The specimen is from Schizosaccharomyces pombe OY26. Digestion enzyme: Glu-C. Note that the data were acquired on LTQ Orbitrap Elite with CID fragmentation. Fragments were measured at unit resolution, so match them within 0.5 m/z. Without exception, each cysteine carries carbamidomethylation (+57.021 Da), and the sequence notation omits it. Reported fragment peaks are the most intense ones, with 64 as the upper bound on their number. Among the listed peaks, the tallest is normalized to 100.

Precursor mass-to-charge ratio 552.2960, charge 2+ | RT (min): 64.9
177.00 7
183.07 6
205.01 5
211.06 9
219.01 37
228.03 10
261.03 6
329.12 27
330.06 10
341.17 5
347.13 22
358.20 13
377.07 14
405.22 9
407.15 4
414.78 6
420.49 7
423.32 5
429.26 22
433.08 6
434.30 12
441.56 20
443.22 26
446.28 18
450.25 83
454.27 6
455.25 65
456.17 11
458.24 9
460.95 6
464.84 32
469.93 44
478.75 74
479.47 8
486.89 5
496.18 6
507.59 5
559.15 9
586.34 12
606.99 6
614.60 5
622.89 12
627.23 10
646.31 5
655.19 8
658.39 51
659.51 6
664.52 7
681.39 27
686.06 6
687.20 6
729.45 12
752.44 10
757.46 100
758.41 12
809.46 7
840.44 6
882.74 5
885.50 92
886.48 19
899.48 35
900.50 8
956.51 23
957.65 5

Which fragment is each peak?
219.01 is y2 +AE, 347.13 is y3 +Q, 446.28 is y4 +V, 646.31 is y6 +TV, 899.48 is y8 +PR, 450.25 is y8^2, 205.01 is b2 +GF, 458.24 is b4 +PR, 559.15 is b5 +T, 658.39 is b6 +V, 757.46 is b7 +V, 885.50 is b8 +Q, 443.22 is b8^2, 956.51 is b9 +A, 478.75 is b9^2, 329.12 is y3-H2O, 429.26 is y4-NH3, 177.00 is a2, 729.45 is a7, 659.51 is b6 iso1, 758.41 is b7 iso1, 886.48 is b8 iso1, 900.50 is y8 iso1, 957.65 is b9 iso1

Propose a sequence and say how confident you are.
GFPRTVVQAE [very high, 99%]